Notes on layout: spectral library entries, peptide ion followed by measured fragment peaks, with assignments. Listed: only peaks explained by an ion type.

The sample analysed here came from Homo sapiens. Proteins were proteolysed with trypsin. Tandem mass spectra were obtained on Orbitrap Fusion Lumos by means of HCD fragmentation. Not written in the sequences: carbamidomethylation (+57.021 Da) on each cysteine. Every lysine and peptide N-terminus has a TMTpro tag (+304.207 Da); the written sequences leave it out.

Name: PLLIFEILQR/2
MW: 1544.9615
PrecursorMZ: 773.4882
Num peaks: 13
120.0805 20 imm(F)
175.1184 77 y1
286.1502 27 y2-NH3
305.2140 47 intact tag
487.3560 20 a2
515.3513 59 b2
529.3449 57 y4
628.4352 100 b3
741.5192 81 b4
805.4559 29 y6
918.5397 35 y7
1017.6308 54 b6
1031.6243 24 y8
Posterior probability: 99%

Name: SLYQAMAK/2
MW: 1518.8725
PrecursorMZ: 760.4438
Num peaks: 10
305.2145 71 intact tag
392.2468 87 b1
451.3206 100 y1
505.3315 52 b2
522.3578 64 y2
653.3981 31 y3
668.3941 36 b3
724.4349 47 y4
796.4538 56 b4
867.4912 61 b5
Posterior probability: 99%

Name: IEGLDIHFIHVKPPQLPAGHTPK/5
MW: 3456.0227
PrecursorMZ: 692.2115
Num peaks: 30
110.0712 32 imm(H)
274.6898 13 y2^2
305.2141 8 intact tag
384.7382 7 y4-H2O^2
398.2184 7 internal IHF
418.2986 6 b1
436.2552 7 internal PPQL
451.3200 18 y1
506.2990 6 y7^2
541.8120 31 b7^2
548.3729 100 y2
615.3462 20 b8^2
649.4206 14 y3
671.0712 25 b12^3
671.8884 11 b9^2
688.6101 13 precursor-H2O^5
688.8105 24 precursor-NH3^5
689.0110 19 precursor-NH3^5 13C
705.7611 6 y14^3
714.9175 10 y11-H2O^2
723.9223 20 y11^2
740.4176 11 b10^2
778.4592 8 b15^3
789.9520 8 b11^2
816.1539 16 b16^3
832.4739 47 b5
891.1906 14 b19^3
945.5577 28 b6
1006.1030 12 b12^2
1011.5906 8 y7
Posterior probability: 99%

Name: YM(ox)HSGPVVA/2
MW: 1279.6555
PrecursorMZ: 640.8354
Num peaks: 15
254.1498 32 internal GPV
420.2061 57 b4^2
439.7118 99 b5-H2O^2
440.2834 39 a1
448.7169 80 b5^2
468.2791 30 b1
497.2433 70 b6^2
546.7773 100 b7^2
551.3151 34 b2-CH4SO
608.8361 39 precursor-CH4SO^2
615.3132 47 b2
688.3763 35 b3-CH4SO
752.3730 50 b3
775.4066 37 b4-CH4SO
832.4287 30 b5-CH4SO
Posterior probability: 99%